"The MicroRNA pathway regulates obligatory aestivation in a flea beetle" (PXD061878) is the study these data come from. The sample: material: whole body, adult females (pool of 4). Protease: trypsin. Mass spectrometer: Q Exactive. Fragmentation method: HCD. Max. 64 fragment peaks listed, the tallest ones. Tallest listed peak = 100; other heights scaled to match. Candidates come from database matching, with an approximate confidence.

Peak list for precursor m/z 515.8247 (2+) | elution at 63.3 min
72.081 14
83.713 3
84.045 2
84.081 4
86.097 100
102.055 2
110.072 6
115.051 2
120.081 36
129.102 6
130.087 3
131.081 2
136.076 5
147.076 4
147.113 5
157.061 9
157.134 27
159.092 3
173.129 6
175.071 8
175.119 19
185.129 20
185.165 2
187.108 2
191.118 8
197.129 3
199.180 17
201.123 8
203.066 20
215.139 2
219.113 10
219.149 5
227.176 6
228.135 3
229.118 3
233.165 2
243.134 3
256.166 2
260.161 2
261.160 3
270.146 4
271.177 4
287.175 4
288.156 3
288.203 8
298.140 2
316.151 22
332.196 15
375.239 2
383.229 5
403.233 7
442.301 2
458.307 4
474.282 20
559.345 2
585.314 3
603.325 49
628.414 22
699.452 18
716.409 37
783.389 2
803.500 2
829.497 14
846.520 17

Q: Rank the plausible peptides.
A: {"ALFALGGIIR": "99%"}

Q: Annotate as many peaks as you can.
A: 86.097 (imm L/I) | 115.051 (int. GG) | 120.081 (imm F) | 157.134 (a_2) | 175.119 (y_1) | 185.129 (b_2) | 191.118 (int. FA-CO) | 199.180 (int. II-CO) | 219.113 (int. FA) | 227.176 (int. II) | 228.135 (int. LGG) | 233.165 (int. LF-CO) | 261.160 (int. LF) | 271.177 (y_2-NH3) | 288.203 (y_2) | 332.196 (b_3) | 375.239 (a_4) | 403.233 (b_4) | 458.307 (y_4) | 628.414 (y_6) | 699.452 (y_7) | 829.497 (y_8-NH3) | 846.520 (y_8)

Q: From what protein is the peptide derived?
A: Nucleotide exchange factor Fes1 domain-containing protein (PSYICH_LOCUS277, A0A9P0G7A6), residues 187 to 196.